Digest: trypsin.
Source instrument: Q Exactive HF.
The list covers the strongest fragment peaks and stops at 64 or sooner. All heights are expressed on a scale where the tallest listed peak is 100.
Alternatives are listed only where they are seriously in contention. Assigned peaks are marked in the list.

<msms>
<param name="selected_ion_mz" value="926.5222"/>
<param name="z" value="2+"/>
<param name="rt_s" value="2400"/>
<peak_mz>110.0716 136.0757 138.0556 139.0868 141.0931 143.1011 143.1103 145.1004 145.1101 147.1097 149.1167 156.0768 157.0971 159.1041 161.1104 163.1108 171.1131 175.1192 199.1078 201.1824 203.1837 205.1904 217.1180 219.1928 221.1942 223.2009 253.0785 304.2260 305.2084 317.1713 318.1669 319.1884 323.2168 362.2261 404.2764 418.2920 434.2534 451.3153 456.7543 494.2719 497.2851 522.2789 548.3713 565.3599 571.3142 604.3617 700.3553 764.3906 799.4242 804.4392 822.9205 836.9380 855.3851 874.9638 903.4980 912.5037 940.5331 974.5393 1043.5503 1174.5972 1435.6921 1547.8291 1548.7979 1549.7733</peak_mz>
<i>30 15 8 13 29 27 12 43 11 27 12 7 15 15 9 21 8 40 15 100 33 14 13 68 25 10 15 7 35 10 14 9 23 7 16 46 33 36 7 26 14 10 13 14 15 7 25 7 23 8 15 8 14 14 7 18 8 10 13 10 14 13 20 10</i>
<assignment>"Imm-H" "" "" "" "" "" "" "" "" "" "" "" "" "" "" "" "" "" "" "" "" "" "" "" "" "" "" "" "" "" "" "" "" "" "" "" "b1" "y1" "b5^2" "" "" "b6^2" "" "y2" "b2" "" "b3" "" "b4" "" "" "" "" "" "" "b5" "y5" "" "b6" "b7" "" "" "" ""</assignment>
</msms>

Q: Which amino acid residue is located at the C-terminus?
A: It is lysine (K).

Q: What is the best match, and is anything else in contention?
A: [+304.2054]-EHEVIMMINK[+304.2054]
ID confidence: very high, 99%

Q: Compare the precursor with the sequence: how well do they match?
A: The calculated m/z comes out at 926.5177, for an error of +4.9 ppm.